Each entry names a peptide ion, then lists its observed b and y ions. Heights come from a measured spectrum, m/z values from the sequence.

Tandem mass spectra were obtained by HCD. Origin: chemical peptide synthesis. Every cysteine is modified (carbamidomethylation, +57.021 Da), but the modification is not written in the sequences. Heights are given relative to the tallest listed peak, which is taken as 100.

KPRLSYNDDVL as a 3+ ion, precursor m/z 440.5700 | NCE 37
132.102 [100] (y1)
373.221 [9] (b6 2+)
382.256 [4] (b3)
430.243 [15] (b7 2+)
487.756 [24] (b8 2+)
545.270 [26] (b9 2+)
582.372 [5] (b5)
745.436 [13] (b6)
859.478 [7] (b7)
974.505 [11] (b8)
1089.532 [37] (b9)

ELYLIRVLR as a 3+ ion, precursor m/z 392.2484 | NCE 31
175.119 [13] (y1)
243.134 [1] (b2)
272.190 [10] (y4 2+)
288.203 [2] (y2)
328.732 [48] (y5 2+)
385.274 [87] (y6 2+)
387.271 [7] (y3)
466.806 [100] (y7 2+)
523.348 [8] (y8 2+)
543.373 [1] (y4)
656.457 [1] (y5)

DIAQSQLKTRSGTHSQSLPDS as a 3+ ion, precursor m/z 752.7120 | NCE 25
106.050 [2] (y1)
229.118 [8] (b2)
318.130 [100] (y3)
428.214 [5] (b4)
571.320 [2] (b10 2+)
643.305 [4] (b6)
756.389 [5] (b7)
762.400 [5] (b14 2+)
869.945 [9] (b16 2+)
913.461 [12] (b17 2+)
914.961 [7] (y17 2+)
970.003 [97] (b18 2+)
978.990 [4] (y18 2+)
1014.509 [14] (y19 2+)

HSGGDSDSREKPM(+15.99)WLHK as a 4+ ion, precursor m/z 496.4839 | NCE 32
147.113 [40] (y1)
225.098 [38] (b2)
284.172 [8] (y2)
397.256 [4] (y3)
414.215 [11] (y6 2+)
443.236 [100] (y10 3+)
454.168 [28] (b5)
510.589 [21] (y12 3+)
567.939 [8] (y14 3+)
578.753 [12] (b11 2+)
583.335 [6] (y4)
586.946 [22] (y15 3+)
612.941 [40] (b16 3+)
615.956 [28] (y16 3+)
656.227 [61] (b7)
850.378 [11] (b15 2+)
851.404 [7] (y14 2+)

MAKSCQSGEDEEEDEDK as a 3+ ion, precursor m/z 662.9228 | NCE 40
147.113 [44] (y1)
203.085 [29] (b2)
262.140 [100] (y2)
391.182 [40] (y3)
418.212 [17] (b4)
506.209 [88] (y4)
578.242 [13] (b5)
635.252 [68] (y5)
706.301 [12] (b6)
764.294 [75] (y6)
793.333 [14] (b7)
893.337 [52] (y7)
1008.364 [64] (y8)
1194.428 [12] (y10)
1281.460 [19] (y11)

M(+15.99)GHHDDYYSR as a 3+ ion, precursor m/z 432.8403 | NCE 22
175.119 [6] (y1)
205.064 [5] (b2)
213.111 [8] (y3 2+)
240.095 [7] (b4 2+)
262.151 [42] (y2)
294.642 [6] (y4 2+)
297.608 [14] (b5 2+)
342.123 [4] (b3)
355.122 [48] (b6 2+)
409.669 [2] (y6 2+)
425.214 [100] (y3)
436.653 [16] (b7 2+)
478.199 [23] (y7 2+)
479.182 [5] (b4)
518.185 [2] (b8 2+)
546.728 [29] (y8 2+)
575.239 [37] (y9 2+)
588.278 [45] (y4)
594.209 [2] (b5)
703.305 [25] (y5)
709.236 [14] (b6)
818.332 [13] (y6)
872.299 [6] (b7)
955.390 [4] (y7)

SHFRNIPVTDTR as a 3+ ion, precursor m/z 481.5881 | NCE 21
175.119 [1] (y1)
225.098 [27] (b2)
246.624 [1] (y4 2+)
276.167 [86] (y2)
321.659 [15] (b5 2+)
344.685 [52] (y6 2+)
372.167 [1] (b3)
378.201 [100] (b6 2+)
391.194 [3] (y3)
401.227 [1] (y7 2+)
426.727 [26] (b7 2+)
476.262 [37] (b8 2+)
492.241 [30] (y4)
526.785 [3] (b9 2+)
536.299 [6] (y9 2+)
584.299 [90] (b10 2+)
591.310 [19] (y5)
609.833 [66] (y10 2+)
642.311 [11] (b5)
688.362 [85] (y6)
755.395 [50] (b6)